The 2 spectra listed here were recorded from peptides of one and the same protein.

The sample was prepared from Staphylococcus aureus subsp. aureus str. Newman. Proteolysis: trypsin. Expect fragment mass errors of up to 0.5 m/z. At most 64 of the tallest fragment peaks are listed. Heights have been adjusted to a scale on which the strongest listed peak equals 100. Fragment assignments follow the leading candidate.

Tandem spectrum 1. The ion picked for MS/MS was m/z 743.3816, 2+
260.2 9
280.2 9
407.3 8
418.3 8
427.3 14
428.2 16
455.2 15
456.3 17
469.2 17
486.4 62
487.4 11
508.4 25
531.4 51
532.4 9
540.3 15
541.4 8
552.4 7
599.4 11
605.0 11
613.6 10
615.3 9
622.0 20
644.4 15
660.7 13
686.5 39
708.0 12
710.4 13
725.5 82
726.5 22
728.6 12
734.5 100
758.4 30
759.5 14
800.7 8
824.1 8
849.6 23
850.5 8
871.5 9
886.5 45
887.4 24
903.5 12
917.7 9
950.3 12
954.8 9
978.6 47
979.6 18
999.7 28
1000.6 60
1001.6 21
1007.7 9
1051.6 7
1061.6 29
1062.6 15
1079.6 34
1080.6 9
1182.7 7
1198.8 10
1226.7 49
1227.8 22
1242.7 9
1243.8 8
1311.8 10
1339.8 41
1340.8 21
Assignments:
- 407.3: y3
- 508.4: y4
- 871.5: y7
- 1000.6: y8
- 486.4: b4
- 615.3: b5
- 686.5: b6
- 849.6: b7
- 978.6: b8
- 1079.6: b9
- 1226.7: b10
- 1339.8: b11
- 1061.6: b9-H2O
- 1051.6: a9
- 1311.8: y11-H2O or a11
- 734.5: precursor-H2O++
- 487.4: b4 13C
- 850.5: b7 13C
- 979.6: b8 13C
- 1001.6: y8 13C
- 1080.6: b9 13C
- 1227.8: b10 13C
- 1340.8: b11 13C
Putative IDs:
* RITDEAYETFLK - high, 99%

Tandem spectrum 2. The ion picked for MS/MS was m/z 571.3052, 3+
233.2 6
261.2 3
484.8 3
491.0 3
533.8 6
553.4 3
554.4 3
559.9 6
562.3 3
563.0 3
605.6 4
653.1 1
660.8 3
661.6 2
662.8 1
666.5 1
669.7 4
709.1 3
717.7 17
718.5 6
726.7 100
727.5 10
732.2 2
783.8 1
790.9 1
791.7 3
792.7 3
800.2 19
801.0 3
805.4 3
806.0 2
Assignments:
- 491.0: y8++
- 669.7: y11++
- 800.2: y13++
- 261.2: b2
- 233.2: a2
- 726.7: y12++ or b12++
Putative IDs:
* LFNQNDSVKYDKLK - high, 99%

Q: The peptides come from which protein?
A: 5-methyltetrahydropteroyltriglutamate--homocysteine methyltransferase (metE, A6QE38).

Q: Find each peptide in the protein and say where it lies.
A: LFNQNDSVKYDKLK (357-370), RITDEAYETFLK (440-451).

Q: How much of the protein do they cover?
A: They cover 4% of the protein, 26 of its 742 residues.